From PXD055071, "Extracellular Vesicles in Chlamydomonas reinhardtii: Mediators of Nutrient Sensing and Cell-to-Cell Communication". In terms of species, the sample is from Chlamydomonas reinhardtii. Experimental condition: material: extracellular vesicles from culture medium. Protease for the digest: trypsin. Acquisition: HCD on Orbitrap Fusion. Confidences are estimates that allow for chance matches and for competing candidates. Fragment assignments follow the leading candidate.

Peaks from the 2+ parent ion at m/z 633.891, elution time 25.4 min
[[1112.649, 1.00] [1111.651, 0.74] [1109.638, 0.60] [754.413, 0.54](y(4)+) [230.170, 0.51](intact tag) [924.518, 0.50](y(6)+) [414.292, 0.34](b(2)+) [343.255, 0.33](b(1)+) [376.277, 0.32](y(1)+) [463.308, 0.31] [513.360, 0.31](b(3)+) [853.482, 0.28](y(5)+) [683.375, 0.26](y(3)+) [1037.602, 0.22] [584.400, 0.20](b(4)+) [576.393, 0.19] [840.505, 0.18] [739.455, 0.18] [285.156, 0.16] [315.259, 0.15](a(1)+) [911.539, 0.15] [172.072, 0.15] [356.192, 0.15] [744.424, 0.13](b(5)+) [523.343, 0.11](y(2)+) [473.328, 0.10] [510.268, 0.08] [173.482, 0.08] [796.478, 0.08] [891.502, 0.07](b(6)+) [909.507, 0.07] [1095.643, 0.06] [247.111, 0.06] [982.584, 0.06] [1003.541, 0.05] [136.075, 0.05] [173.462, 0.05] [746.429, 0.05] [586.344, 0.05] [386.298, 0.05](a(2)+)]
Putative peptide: [TMT6plex]-LAVAC[Carbamidomethyl]FK[TMT6plex]
Confidence: 90%
Next best: -
Formula: C53[13C]8H101N11[15N]2O13S
Monoisotopic mass: 1265.7572 Da
Explained intensity: 46%
Cleavages seen: 6 of 6
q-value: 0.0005
From protein: Chitinase (CHLRE_10g458350v5, A0A2K3DBP7)
Protein positions: 3633-3639
Taxon: Chlamydomonas reinhardtii